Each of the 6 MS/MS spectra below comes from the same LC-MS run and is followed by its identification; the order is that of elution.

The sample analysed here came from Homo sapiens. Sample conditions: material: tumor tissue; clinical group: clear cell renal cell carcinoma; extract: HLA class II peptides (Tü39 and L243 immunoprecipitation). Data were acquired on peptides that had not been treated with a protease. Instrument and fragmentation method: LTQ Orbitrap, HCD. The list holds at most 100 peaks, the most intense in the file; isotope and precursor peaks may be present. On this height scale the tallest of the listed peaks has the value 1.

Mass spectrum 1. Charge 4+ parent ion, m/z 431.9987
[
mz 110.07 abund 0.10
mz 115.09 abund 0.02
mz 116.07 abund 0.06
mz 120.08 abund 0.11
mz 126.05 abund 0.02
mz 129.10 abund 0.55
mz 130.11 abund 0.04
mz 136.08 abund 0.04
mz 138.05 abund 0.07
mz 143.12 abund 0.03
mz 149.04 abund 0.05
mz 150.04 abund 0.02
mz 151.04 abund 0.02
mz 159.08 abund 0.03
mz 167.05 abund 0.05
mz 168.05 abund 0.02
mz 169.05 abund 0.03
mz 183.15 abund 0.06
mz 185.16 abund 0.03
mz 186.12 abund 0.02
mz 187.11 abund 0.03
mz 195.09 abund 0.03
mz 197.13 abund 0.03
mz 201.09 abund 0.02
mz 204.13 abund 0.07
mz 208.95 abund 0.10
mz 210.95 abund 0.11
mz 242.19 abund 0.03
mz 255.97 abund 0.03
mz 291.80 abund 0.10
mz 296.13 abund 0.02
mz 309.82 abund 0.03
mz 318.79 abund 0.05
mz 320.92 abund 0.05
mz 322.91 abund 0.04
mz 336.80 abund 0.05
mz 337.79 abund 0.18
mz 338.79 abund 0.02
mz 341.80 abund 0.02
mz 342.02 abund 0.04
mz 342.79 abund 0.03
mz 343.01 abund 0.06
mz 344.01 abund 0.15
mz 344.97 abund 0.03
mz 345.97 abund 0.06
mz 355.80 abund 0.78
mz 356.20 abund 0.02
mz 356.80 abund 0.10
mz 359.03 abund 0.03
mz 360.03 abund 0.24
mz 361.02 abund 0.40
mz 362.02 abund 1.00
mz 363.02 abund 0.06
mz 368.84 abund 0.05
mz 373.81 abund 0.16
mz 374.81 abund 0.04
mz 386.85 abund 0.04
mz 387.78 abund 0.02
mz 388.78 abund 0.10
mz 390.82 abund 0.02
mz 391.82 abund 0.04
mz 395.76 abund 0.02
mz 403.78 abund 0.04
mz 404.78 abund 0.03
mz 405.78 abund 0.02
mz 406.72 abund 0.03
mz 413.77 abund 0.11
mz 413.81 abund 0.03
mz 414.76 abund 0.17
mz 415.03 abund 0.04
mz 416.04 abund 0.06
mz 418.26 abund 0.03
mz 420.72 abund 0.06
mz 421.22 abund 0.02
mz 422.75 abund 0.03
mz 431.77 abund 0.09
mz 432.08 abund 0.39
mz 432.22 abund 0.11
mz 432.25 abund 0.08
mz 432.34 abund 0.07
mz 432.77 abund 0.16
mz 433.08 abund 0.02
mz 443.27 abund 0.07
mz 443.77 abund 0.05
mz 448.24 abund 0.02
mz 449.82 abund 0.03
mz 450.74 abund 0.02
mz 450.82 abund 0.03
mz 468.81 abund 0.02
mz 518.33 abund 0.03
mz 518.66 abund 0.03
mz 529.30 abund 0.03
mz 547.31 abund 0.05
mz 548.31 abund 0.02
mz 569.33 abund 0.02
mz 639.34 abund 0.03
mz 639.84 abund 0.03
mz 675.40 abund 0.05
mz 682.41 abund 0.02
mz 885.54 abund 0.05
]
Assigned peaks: y2 = 204.13 | y4 = 418.26 | y5 = 547.31 | y6 = 675.40 | y8 = 885.54 | y8(2+) = 443.27 | b2 = 159.08 | b3 = 296.13 | b8(2+) = 420.72 | y2-H2O = 186.12 | y2-NH3 = 187.11 | y5-H2O = 529.30 | Imm-H = 110.07 | b8(2+) 13C = 421.22 | y8(2+) 13C = 443.77 | y5 13C = 548.31
Putative peptide: TGHM(ox)GKLVPLKETIKG (90%)

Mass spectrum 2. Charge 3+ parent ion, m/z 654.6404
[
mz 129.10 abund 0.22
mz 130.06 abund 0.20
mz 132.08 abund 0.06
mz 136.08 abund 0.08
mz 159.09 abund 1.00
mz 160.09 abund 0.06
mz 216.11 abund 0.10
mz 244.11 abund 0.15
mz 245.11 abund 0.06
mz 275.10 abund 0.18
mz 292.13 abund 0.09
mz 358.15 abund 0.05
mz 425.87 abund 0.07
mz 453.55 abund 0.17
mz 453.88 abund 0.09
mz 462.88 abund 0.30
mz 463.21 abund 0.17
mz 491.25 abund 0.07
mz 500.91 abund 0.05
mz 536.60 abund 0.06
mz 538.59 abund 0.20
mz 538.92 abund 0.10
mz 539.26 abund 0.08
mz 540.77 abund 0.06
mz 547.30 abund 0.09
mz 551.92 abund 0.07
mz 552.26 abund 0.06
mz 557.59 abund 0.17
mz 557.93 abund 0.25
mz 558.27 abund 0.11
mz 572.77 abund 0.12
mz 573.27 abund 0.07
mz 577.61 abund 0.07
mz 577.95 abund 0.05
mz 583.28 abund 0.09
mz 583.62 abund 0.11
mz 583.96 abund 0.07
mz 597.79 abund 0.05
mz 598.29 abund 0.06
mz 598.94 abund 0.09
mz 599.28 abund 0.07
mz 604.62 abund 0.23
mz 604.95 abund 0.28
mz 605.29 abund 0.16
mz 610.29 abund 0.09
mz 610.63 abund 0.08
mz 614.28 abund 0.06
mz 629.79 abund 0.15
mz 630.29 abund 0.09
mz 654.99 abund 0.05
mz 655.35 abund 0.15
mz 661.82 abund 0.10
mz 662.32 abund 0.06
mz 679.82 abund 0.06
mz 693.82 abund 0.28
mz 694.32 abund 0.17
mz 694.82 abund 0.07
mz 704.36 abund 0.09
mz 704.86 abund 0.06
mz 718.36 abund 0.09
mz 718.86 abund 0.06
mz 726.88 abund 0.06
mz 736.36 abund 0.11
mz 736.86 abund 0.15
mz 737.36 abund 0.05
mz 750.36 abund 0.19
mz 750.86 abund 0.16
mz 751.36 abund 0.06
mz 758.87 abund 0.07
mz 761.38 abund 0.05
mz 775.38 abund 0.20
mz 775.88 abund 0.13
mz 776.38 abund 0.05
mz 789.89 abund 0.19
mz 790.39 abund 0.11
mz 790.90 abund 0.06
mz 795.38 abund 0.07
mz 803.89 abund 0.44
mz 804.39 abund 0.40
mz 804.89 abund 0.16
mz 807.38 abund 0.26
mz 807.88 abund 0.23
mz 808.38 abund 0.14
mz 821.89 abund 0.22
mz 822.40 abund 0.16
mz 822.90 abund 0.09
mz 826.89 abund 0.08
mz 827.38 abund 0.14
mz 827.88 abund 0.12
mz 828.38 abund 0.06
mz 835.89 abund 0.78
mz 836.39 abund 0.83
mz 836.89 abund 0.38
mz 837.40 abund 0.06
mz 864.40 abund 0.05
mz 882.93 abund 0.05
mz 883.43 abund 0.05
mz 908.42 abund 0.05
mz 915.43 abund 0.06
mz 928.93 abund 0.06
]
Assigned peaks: y2 = 292.13 | b9(2+) = 572.77 | b10(2+) = 629.79 | b11(2+) = 693.82 | b12(2+) = 750.36 | b13(2+) = 807.38 | b14(2+) = 835.89 | b15(2+) = 928.93 | b14-H2O(2+) = 826.89 | b14-NH3(2+) = 827.38 | internal-NGW = 358.15 | Imm-Y = 136.08 | Imm-W = 159.09 | Imm-W 13C = 160.09 | b9(2+) 13C = 573.27 | b10(2+) 13C = 630.29 | b11(2+) 13C = 694.32 | b11(2+) 13C2 = 694.82 | b12(2+) 13C = 750.86 | b12(2+) 13C2 = 751.36 | b13(2+) 13C = 807.88 | b13(2+) 13C2 = 808.38 | b14-NH3(2+) 13C = 827.88 | b14-NH3(2+) 13C2 = 828.38 | b14(2+) 13C = 836.39 | b14(2+) 13C2 = 836.89 | b14(2+) 13C3 = 837.40
Putative peptide: RPSAYM(ox)REHNQLNGWS (99%)

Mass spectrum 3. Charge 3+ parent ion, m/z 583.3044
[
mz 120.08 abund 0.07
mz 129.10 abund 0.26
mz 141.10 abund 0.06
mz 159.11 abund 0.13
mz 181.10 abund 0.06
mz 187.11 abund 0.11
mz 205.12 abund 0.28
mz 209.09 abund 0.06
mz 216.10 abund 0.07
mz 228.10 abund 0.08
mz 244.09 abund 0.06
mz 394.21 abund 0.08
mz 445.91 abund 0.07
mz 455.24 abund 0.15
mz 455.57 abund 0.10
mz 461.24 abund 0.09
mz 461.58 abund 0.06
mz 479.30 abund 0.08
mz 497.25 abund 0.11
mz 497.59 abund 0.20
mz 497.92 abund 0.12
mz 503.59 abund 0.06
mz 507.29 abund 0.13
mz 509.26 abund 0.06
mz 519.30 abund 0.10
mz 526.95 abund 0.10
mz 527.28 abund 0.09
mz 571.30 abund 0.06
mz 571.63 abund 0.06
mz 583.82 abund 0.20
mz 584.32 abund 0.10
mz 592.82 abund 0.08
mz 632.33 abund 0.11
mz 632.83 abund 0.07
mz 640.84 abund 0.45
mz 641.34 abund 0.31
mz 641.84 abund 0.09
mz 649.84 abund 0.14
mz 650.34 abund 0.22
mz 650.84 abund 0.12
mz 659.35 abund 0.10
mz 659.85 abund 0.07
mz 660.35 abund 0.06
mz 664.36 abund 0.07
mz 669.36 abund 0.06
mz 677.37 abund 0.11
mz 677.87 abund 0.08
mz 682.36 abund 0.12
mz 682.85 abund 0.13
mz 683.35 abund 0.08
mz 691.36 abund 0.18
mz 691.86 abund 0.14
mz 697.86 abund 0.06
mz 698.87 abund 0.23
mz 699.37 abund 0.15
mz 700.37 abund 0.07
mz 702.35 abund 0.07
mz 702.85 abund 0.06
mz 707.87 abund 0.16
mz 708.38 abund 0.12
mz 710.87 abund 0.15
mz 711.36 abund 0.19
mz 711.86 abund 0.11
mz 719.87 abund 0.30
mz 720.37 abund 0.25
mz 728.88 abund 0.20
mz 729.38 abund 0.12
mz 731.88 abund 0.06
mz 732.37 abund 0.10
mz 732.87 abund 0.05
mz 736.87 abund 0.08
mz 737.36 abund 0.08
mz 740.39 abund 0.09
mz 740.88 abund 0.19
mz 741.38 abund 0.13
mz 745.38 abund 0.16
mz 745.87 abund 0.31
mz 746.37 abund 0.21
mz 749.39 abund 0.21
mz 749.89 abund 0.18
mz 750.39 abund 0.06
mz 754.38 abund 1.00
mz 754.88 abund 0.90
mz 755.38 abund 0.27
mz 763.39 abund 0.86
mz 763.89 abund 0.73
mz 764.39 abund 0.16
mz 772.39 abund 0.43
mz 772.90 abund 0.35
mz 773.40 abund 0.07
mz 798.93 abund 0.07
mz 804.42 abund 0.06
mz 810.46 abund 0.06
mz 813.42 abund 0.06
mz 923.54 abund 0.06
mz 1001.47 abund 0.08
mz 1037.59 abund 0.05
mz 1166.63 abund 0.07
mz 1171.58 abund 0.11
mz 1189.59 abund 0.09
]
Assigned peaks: y2 = 205.12 | b10(2+) = 592.82 | b11(2+) = 649.84 | b13(2+) = 728.88 | b14(2+) = 772.39 | y2-H2O = 187.11 | b2-H2O = 209.09 | b4-H2O = 394.21 | b5-H2O = 507.29 | b7-H2O = 810.46 | b8-H2O = 923.54 | b9-H2O = 1037.59 | b9-H2O(2+) = 519.30 | b10-H2O = 1166.63 | b11-H2O(2+) = 640.84 | b12-H2O(2+) = 691.36 | b13-H2O(2+) = 719.87 | b14-H2O(2+) = 763.39 | Imm-F = 120.08 | b11-H2O(2+) 13C = 641.34 | b11-H2O(2+) 13C2 = 641.84 | b11(2+) 13C = 650.34 | b11(2+) 13C2 = 650.84 | b12-H2O(2+) 13C = 691.86 | b13-H2O(2+) 13C = 720.37 | b13(2+) 13C = 729.38 | b14-H2O(2+) 13C = 763.89 | b14-H2O(2+) 13C2 = 764.39 | b14(2+) 13C = 772.90 | b14(2+) 13C2 = 773.40
Putative peptide: EPKGIFRINENTGSVS (90%)

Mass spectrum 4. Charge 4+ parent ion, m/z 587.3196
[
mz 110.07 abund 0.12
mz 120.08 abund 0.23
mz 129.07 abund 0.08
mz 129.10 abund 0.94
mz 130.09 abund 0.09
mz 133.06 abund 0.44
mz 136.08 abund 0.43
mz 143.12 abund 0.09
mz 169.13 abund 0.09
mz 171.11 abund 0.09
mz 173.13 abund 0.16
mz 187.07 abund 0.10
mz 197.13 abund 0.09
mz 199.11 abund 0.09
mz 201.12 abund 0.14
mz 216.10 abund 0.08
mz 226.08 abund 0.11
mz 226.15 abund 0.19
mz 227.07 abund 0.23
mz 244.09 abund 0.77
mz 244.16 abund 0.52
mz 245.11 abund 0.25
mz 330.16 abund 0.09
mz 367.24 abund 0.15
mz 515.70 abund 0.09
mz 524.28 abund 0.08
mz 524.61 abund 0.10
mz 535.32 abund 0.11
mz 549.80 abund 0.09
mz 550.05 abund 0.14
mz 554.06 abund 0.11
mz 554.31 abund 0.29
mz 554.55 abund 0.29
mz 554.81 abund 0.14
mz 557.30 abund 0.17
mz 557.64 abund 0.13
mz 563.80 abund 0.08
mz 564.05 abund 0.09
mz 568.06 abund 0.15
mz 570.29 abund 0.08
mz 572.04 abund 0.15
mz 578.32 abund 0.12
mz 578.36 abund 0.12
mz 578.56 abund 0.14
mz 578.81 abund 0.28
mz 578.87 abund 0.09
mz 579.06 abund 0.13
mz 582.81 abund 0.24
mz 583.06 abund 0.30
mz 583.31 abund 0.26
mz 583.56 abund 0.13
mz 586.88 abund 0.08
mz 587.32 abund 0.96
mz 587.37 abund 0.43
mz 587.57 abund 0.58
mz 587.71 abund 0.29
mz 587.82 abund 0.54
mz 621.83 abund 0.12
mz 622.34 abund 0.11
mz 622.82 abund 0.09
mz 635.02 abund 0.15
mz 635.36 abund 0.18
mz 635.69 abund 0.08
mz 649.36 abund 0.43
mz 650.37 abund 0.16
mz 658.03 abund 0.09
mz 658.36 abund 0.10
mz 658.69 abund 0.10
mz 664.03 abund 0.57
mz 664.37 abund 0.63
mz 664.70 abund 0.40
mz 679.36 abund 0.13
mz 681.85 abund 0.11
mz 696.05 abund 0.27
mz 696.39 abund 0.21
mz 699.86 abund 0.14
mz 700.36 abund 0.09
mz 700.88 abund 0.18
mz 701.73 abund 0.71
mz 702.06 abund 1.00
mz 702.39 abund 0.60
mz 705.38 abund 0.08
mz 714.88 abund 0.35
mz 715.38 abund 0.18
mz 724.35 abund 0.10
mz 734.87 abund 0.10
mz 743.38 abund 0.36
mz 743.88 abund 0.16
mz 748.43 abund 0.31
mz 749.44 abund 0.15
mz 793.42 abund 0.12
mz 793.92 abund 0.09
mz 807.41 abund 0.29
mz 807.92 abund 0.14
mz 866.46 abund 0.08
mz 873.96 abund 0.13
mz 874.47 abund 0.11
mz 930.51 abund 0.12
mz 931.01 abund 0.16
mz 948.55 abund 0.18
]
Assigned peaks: y2 = 244.16 | y4 = 535.32 | y5 = 649.36 | y6 = 748.43 | y8 = 948.55 | y15(3+) = 635.02 | y16(3+) = 664.03 | y17(3+) = 701.73 | b2 = 244.09 | b11(2+) = 699.86 | y1-H2O = 129.10 | y1-NH3 = 130.09 | y2-H2O = 226.15 | b2-H2O = 226.08 | b2-NH3 = 227.07 | a2 = 216.10 | parent-H2O(4+) = 582.81 | parent-NH3(4+) = 583.06 | parent(4+) = 587.32 | Imm-H = 110.07 | Imm-Y = 136.08 | parent-NH3(4+) 13C = 583.31 | parent-NH3(4+) 13C2 = 583.56 | parent(4+) 13C = 587.57 | y15(3+) 13C = 635.36 | y15(3+) 13C2 = 635.69 | y5 13C = 650.37 | y16(3+) 13C = 664.37 | y16(3+) 13C2 = 664.70 | b11(2+) 13C = 700.36 | y17(3+) 13C = 702.06 | y17(3+) 13C2 = 702.39 | y6 13C = 749.44
Putative peptide: DQLSHLRQYEKSIVNYKPK (99%)

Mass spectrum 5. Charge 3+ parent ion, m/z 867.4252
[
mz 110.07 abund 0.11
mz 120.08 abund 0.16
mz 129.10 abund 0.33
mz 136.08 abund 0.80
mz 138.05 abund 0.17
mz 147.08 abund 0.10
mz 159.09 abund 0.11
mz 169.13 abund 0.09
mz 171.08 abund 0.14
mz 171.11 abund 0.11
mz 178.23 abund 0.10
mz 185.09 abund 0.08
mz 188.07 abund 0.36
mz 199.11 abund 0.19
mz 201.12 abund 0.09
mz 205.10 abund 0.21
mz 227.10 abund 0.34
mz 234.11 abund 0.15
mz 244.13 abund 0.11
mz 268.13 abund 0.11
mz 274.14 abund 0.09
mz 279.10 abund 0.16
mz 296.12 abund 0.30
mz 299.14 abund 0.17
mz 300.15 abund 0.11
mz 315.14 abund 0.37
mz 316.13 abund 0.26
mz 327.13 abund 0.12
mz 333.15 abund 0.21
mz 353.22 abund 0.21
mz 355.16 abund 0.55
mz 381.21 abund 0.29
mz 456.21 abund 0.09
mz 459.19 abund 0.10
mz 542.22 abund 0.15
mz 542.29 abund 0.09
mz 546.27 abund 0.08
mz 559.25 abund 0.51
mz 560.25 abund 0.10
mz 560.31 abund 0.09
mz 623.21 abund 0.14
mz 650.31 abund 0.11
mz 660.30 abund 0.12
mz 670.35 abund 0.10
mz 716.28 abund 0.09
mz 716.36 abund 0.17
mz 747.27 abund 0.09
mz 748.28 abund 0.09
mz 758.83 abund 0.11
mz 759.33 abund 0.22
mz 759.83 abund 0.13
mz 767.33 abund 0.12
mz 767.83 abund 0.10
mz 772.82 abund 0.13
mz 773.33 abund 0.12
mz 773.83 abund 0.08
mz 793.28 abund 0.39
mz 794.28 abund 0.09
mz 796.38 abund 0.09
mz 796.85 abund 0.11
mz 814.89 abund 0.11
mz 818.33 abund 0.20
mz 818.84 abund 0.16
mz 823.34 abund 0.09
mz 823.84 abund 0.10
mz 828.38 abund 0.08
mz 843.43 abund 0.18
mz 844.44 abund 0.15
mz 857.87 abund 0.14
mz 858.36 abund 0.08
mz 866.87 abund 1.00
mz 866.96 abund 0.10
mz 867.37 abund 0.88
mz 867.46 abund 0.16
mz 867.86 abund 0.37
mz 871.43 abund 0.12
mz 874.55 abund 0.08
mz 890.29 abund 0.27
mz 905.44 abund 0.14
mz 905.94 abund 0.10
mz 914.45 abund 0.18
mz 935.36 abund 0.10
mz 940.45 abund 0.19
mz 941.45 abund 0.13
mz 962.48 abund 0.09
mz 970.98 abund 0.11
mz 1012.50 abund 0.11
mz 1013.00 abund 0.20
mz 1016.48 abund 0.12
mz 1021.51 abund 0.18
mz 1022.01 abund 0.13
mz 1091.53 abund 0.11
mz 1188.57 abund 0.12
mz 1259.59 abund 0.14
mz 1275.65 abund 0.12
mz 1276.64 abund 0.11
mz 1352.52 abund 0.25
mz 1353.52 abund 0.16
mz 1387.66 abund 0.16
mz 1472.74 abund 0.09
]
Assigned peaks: y1 = 205.10 | y2 = 333.15 | y4 = 559.25 | y5 = 660.30 | b2 = 199.11 | b5 = 542.29 | b17(2+) = 914.45 | b18(2+) = 970.98 | b19(2+) = 1021.51 | y2-H2O = 315.14 | y2-NH3 = 316.13 | y4-NH3 = 542.22 | b3-H2O = 268.13 | b17-H2O(2+) = 905.44 | b19-H2O(2+) = 1012.50 | b19-NH3(2+) = 1013.00 | a2 = 171.11 | internal-PEQ = 355.16 | internal-TPEQ = 456.21 | Imm-Y = 136.08 | Imm-W = 159.09 | y4 13C = 560.25 | b17-H2O(2+) 13C = 905.94 | b19(2+) 13C = 1022.01
Putative peptide: TPSKQSNNKYAASSYLSLTPEQW (99%)

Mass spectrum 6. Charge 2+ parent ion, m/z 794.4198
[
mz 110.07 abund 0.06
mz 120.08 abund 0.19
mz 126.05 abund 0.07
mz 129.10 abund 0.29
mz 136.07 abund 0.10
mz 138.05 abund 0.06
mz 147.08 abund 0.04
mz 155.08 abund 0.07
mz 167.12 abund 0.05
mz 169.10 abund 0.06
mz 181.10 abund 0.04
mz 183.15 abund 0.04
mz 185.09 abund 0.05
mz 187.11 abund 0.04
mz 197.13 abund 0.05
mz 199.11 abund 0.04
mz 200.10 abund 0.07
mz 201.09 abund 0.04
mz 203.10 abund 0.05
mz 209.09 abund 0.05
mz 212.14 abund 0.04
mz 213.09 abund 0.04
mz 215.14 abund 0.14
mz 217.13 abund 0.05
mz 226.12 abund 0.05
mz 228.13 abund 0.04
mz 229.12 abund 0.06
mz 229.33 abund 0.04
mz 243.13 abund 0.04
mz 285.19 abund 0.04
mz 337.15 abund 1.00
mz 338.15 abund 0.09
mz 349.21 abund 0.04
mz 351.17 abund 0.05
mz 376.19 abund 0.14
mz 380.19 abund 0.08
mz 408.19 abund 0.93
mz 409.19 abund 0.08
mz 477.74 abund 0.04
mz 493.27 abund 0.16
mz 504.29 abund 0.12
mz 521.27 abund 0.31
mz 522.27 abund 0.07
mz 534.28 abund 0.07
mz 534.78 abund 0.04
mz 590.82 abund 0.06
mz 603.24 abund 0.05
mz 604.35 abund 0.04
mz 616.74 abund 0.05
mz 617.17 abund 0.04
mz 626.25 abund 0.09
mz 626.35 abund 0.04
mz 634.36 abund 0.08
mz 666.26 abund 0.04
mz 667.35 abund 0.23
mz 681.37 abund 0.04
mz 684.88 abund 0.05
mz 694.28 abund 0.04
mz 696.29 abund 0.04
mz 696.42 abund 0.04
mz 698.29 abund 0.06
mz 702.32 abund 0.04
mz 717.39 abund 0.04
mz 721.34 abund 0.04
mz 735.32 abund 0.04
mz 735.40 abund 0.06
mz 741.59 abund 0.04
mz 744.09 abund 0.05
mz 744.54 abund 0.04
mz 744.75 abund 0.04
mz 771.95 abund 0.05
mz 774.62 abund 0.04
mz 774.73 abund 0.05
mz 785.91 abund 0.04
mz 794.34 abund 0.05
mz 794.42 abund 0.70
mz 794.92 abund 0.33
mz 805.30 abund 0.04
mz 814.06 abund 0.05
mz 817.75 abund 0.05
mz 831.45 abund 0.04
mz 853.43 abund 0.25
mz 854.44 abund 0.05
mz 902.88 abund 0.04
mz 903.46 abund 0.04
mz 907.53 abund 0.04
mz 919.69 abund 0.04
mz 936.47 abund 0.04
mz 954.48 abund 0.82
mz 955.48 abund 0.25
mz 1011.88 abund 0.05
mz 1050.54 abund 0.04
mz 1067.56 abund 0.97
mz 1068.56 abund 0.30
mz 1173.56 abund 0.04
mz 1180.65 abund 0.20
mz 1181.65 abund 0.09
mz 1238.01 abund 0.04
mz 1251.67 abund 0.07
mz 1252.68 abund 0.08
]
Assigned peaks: y4 = 376.19 | y5 = 504.29 | y6 = 667.35 | y7 = 853.43 | y8 = 954.48 | y8(2+) = 477.74 | y9 = 1067.56 | y9(2+) = 534.28 | y10 = 1180.65 | y10(2+) = 590.82 | y11 = 1251.67 | y11(2+) = 626.35 | b2 = 209.09 | b3 = 337.15 | b4 = 408.19 | b5 = 521.27 | b6 = 634.36 | b7 = 735.40 | b11(2+) = 684.88 | y8-H2O = 936.47 | y9-NH3 = 1050.54 | y12-H2O(2+) = 681.37 | b7-H2O = 717.39 | b8-H2O = 903.46 | a2 = 181.10 | a4 = 380.19 | a5 = 493.27 | parent(2+) = 794.42 | internal-IT-H2O = 197.13 | internal-QA = 200.10 | internal-IT = 215.14 | internal-PQ = 226.12 | Imm-Y = 136.07 | b3 13C = 338.15 | b4 13C = 409.19 | b5 13C = 522.27 | y9(2+) 13C = 534.78 | parent(2+) 13C = 794.92 | y8 13C = 955.48 | y9 13C = 1068.56 | y10 13C = 1181.65 | y11 13C = 1252.68
Putative peptide: (pyro)-QPQAIITWYKRGGS (99%)